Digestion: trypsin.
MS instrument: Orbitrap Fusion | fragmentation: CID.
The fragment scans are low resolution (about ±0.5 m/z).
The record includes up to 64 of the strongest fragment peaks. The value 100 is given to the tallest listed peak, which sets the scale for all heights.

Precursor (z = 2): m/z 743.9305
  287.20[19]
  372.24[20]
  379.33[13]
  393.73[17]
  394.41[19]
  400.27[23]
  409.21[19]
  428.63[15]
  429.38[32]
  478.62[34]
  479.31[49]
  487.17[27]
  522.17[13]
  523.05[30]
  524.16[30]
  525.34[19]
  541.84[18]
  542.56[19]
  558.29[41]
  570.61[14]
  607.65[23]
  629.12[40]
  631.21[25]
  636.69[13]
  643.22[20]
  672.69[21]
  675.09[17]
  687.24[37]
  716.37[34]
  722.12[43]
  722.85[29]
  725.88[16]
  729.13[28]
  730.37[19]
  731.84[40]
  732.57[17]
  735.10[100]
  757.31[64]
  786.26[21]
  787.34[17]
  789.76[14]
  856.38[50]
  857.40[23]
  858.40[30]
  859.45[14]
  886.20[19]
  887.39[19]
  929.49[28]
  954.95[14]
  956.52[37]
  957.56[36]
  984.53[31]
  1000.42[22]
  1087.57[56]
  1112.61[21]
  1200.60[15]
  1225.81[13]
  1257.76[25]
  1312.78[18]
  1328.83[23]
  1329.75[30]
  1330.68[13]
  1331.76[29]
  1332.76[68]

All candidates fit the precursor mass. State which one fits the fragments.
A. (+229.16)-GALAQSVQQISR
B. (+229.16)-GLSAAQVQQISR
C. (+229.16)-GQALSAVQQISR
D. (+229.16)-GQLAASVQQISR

(+229.16)-GLSAAQVQQISR, candidate B.

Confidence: very strong
Peak assignments: 287.20 (b1) | 372.24 (a2) | 400.27 (b2) | 487.17 (b3) | 558.29 (b4) | 631.21 (y5) | 730.37 (y6) | 735.10 (parent-H2O 2+) | 757.31 (b6) | 856.38 (b7) | 857.40 (b7 M+1) | 858.40 (y7) | 859.45 (y7 M+1) | 929.49 (y8) | 984.53 (b8) | 1000.42 (y9) | 1087.57 (y10) | 1112.61 (b9) | 1200.60 (y11) | 1312.78 (b11)